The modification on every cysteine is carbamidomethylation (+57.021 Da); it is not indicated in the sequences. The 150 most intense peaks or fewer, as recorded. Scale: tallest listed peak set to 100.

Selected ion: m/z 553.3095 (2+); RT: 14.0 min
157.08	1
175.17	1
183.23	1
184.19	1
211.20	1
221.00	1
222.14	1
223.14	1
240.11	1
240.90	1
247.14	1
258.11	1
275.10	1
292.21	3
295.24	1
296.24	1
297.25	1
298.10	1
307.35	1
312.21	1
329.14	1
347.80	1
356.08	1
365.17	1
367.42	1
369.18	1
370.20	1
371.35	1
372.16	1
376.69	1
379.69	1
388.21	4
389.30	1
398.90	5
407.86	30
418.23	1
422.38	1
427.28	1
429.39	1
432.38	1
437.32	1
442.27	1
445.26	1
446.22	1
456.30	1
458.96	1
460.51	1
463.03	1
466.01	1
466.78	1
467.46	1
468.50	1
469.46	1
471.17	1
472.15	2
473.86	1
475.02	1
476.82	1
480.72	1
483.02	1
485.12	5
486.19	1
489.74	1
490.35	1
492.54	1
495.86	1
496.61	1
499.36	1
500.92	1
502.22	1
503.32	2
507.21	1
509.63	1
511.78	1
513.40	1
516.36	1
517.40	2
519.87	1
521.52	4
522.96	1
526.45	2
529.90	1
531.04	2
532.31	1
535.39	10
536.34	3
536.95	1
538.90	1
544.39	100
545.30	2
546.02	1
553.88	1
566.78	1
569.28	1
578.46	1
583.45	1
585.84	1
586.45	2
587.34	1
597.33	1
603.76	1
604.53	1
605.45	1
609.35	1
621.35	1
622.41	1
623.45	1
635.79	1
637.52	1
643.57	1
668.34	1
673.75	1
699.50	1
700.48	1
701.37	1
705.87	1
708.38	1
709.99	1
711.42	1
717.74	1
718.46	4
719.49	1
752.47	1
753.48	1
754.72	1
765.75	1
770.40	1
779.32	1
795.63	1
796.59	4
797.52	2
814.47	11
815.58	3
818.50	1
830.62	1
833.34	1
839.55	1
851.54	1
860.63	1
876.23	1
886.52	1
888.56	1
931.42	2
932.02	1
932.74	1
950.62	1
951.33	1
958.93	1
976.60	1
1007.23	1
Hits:
- YKPITN[+0.9840]GRR | 98%
PTMs: deamidation on N6
Chemical formula: C48H80N16O14
Monoisotopic mass: 1104.6040 Da
Intensity explained: 65%
Source protein: Large ribosomal subunit protein uL2 (rplB, P60431)
Precursor neutral mass: 1104.604 Da
Order not shown by the fragments: P3-N6, G7-R8
Ions assigned: 544.39 -> p-H2O(2+); 407.86 -> y7(2+); 814.47 -> y7; 398.90 -> y7-H2O(2+); 388.21 -> y3; 796.59 -> y7-H2O; 718.46 -> b6; 815.58 -> y7+i; 292.21 -> b2; 931.42 -> b8; 472.15 -> y8(2+); 797.52 -> y7-H2O+i; 719.49 -> b6+i

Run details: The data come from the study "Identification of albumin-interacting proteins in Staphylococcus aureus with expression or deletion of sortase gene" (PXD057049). The sample was prepared from Staphylococcus aureus. Sample conditions: genotype: wild type; treatment: albumin bait; extract: albumin pull-down. The digest was prepared with trypsin. Acquisition: CID on LTQ Orbitrap Elite. MS2 resolution: low (0.5 m/z tolerance).